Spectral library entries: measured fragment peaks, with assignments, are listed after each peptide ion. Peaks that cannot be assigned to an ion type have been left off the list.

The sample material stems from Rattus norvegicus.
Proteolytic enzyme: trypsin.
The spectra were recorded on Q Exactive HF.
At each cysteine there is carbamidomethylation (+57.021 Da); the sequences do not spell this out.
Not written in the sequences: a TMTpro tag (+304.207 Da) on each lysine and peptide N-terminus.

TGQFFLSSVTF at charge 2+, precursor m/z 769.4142
120.08|93.1 imm F
159.11|2.1 int SV-CO
166.09|7.7 y1
173.13|2.4 int LS-CO
183.11|1.2 int LS-H2O
187.11|1.6 int SV
201.12|6.9 int LS
233.16|2.4 int FL-CO
249.12|2.7 y2-H2O
261.16|2.2 int FL
267.13|15.5 y2
267.15|2.3 int FF-CO
270.14|2.4 int LSS-H2O
288.16|3.2 int LSS
295.14|1.7 int FF
305.21|1.7 tag ion
348.19|1.9 y3-H2O
375.19|2.0 int SSVT
406.26|3.3 b1
463.28|2.8 b2
563.35|2.6 a3
591.34|46.7 b3
710.42|10.0 a4
721.39|1.7 b4-NH3
738.41|100.0 b4
857.48|9.3 a5
868.45|1.6 b5-NH3
885.48|78.6 b5
970.57|2.9 a6
998.56|13.0 b6
1057.60|1.0 a7
1067.58|3.4 b7-H2O
1085.60|5.7 b7
1144.63|1.2 a8
1154.62|15.9 b8-H2O
1172.63|2.6 b8
1253.69|1.2 b9-H2O
Estimated confidence: very strong